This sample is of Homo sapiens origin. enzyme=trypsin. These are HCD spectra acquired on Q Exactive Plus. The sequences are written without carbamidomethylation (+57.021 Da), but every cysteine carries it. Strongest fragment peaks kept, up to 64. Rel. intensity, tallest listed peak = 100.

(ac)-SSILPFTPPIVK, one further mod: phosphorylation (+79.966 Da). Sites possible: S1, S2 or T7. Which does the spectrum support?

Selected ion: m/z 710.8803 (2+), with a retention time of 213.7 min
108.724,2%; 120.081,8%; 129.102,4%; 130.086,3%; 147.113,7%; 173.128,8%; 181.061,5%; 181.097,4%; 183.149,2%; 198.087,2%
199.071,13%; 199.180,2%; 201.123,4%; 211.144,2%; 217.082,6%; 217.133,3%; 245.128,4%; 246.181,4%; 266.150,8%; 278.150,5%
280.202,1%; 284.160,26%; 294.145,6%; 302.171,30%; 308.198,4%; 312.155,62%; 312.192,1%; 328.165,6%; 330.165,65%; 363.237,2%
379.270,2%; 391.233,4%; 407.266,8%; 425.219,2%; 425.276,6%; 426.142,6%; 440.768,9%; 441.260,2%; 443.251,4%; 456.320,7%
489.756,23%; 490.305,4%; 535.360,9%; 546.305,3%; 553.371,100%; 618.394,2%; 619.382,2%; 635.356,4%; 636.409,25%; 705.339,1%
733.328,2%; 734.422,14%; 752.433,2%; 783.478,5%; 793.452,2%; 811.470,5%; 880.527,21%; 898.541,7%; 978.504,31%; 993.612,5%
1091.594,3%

When tested against b3 at 330.165, y8^2 at 489.756 and y8 at 978.504, the placement at T7 holds and the placement at S2 does not. There is a fit between b3 at 330.165, y8^2 at 489.756 and y8 at 978.504 and T7, and none between b3 at 330.165, y8^2 at 489.756 and y8 at 978.504 and S1. The peptide is (ac)-SSILPFT(ph)PPIVK; the site is T7.

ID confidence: 99%
Fragment matches:
mz,ion
120.081,immonium F
129.102,y1-H2O
130.086,y1-NH3
147.113,y1
173.128,SI-CO internal
183.149,LP-CO internal
199.071,b2-H2O
201.123,SI internal
211.144,LP internal
217.082,b2
217.133,PF-CO internal
245.128,PF internal
246.181,y2
302.171,a3
308.198,PPI internal
312.155,b3-H2O
330.165,b3
407.266,PPIV internal
426.142,PFT(ph) internal
440.768,y8-H3PO4^2
443.251,b4
456.320,y4
489.756,y8^2
553.371,y5
636.409,y6-H3PO4
733.328,PFT(ph)PPI internal
783.478,y7-H3PO4
880.527,y8-H3PO4
978.504,y8
993.612,y9-H3PO4
1091.594,y9